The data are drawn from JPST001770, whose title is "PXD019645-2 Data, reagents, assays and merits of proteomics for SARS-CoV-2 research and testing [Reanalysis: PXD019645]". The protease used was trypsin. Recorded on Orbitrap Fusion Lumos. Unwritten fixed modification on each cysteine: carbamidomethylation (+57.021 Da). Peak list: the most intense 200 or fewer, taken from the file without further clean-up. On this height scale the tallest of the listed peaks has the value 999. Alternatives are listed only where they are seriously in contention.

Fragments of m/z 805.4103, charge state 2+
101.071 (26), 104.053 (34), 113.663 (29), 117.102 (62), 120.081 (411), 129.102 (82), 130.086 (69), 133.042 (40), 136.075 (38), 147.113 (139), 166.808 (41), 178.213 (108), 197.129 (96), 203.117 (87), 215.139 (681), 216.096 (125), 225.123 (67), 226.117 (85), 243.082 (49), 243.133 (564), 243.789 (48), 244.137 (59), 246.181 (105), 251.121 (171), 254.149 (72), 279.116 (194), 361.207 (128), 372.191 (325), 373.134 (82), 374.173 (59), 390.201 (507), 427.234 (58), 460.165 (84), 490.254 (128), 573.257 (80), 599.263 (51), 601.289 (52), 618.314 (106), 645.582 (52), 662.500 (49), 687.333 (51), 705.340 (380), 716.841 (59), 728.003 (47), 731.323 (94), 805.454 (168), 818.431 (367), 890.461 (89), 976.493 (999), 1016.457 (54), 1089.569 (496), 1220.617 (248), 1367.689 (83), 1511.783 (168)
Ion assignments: 101.071 -> Imm-Q; 104.053 -> Imm-M; 120.081 -> Imm-F; 129.102 -> y1-18; 130.086 -> y1-17; 147.113 -> y1; 215.139 -> a2; 216.096 -> int(SQ); 225.123 -> b2-18; 243.133 -> b2; 244.137 -> b2 isotope; 246.181 -> y2; 251.121 -> int(FM-28); 279.116 -> int(FM); 361.207 -> y3; 372.191 -> b3-18; 373.134 -> int(QED); 390.201 -> b3; 460.165 -> int(SQED); 490.254 -> y4; 601.289 -> y5-17; 618.314 -> y5; 687.333 -> y6-18; 705.340 -> y6; 818.431 -> y7; 976.493 -> y9; 1089.569 -> y10; 1220.617 -> y11; 1367.689 -> y12
ID: EIFMLSALSQEDVK
Assignment confidence: almost certain
Mods: none
Matched intensity: 79%
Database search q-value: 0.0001
Precursor neutral mass: 1608.806 Da
Order taken from the database: E1-I2, S6-A7